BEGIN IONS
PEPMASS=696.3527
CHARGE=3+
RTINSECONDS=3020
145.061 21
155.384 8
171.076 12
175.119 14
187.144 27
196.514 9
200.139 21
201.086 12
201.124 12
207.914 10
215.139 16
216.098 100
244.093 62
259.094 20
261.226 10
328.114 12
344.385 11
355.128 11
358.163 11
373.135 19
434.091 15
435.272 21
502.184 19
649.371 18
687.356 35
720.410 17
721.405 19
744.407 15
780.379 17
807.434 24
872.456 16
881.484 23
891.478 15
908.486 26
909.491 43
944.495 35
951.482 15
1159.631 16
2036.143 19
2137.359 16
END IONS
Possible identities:
#1 (+57.02)-DAEEVISQTIHTIADM(+15.99)IK, probability 0.35
#2 another sequence or form, probability 0.65
Neutral mass: 2086.036 Da
Fragment annotation:
a2: 216.098
b2: 244.093
y12^2: 687.356
y8: 944.495
y7: 807.434
a1: 145.061
b4: 502.184
b3: 373.135
b3-18: 355.128
int. EEV: 358.163

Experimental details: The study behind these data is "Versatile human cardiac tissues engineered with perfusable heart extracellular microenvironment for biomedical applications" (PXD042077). Biological source: Sus scrofa domesticus. The sample: material: decellularized heart extracellular matrix hydrogel. Enzyme used for proteolysis: trypsin. Precursors were fragmented using HCD; instrument: Q Exactive HF.